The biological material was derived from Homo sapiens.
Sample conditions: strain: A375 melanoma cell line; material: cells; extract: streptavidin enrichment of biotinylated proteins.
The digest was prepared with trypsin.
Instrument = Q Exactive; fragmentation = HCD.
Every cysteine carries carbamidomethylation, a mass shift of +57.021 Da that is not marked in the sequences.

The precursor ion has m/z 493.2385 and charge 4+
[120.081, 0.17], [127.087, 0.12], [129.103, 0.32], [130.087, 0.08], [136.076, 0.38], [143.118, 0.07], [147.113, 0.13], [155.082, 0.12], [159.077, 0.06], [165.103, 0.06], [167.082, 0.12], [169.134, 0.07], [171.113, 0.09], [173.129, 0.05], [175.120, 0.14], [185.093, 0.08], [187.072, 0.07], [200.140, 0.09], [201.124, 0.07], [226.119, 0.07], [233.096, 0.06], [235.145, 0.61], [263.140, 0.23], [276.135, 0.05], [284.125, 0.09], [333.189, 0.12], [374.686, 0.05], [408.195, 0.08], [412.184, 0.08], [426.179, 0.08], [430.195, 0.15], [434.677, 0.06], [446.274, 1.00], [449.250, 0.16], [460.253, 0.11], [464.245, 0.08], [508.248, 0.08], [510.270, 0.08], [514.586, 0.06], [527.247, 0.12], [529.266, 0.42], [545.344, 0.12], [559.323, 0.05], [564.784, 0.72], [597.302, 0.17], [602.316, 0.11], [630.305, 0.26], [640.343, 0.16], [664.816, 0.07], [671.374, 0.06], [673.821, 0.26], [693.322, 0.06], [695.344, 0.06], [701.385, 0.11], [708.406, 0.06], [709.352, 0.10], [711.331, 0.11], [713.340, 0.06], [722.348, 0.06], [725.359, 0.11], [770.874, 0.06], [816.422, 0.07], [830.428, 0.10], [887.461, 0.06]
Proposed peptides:
#1 ADKDPPSMACTRPPSSPR | secure
Modifications: only the fixed ones
Error: +5.2 ppm
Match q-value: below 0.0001
Source protein: Ephrin type-A receptor 3 (EPHA3, P29320)
Location: 313-330
Organism: Homo sapiens
Order not shown by the fragments: A1-D2, K3-D4, T11-R12, P13-P17
Ions assigned: 564.78: y10^2 | 529.27: y9^2 | 673.82: y12^2 | 630.31: y11^2 | 449.25: y8^2 | 640.34: y6 | 430.20: b4 | 175.12: y1 | 527.25: b5 | 711.33: b7 | 412.18: b4-H2O | 664.82: y12-H2O^2 | 187.07: b2 | 693.32: b7-H2O | 159.08: a2 | 722.35: y13^2 | 713.34: y13-H2O^2 | 770.87: y14^2